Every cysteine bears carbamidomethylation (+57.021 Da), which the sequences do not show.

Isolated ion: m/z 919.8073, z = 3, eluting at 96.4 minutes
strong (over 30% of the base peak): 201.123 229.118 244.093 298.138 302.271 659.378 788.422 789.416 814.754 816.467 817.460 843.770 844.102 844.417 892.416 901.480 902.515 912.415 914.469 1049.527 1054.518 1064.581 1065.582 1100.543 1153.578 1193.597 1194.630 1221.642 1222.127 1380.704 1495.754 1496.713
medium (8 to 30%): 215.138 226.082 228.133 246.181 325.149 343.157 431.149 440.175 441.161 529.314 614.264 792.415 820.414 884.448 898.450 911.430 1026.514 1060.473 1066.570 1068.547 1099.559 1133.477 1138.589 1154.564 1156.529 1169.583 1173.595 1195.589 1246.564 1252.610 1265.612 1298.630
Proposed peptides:
  DLSPFTDTIKELVESEHPVLSMAAK: 90%
Mods: none | Molecular formula: C122H197N29O41S | Monoisotopic mass: 2756.3942 Da | Precursor error: +2.1 ppm | Matched intensity: 27% | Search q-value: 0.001 | Taxon: Ectocarpus siliculosus | Precursor neutral mass: 2756.400 Da
Peak assignments:
a2 201.12
b2 229.12
b3-H2O 298.14
y22 3+ 814.75
y8 816.47
y15 2+ 820.41
y16 2+ 884.45
y20 2+ 1099.56
b10-H2O 1100.54
y11 1169.58
y22 2+ 1221.64
y12 1298.63
y13-NH3 1380.70

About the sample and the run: Derived from Ectocarpus siliculosus. Sample conditions: strain: Ec32; material: histones from isolated nuclei; extract: acid-extracted histones, SDS-PAGE gel band, protease digest. Enzyme: trypsin. Fragment spectra were generated by HCD and measured on Q Exactive HF-X.